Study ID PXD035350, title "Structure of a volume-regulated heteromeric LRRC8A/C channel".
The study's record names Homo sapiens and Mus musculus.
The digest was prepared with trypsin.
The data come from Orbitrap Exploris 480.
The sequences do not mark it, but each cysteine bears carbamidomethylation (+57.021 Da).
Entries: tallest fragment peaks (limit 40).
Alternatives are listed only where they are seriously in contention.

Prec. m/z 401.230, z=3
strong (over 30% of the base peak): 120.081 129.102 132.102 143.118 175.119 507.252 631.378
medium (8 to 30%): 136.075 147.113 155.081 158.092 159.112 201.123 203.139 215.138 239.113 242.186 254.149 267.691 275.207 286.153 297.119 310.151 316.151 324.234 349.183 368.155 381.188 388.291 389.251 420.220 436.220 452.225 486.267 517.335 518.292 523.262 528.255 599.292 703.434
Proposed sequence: EANAISVELKK
Confidence: highly likely, 90%
Calculated monoisotopic mass: 1200.6714 Da; Explained intensity: 24%; Bonds covered: 5 of 10; Order not fixed by the main ion series: E1-I5, S6-V7
Ion assignments:
y1: 147.113
y2: 275.207
y3: 388.291
y4: 517.335
y6: 703.434
y1-H2O: 129.102
b3-H2O: 297.119
b4-H2O: 368.155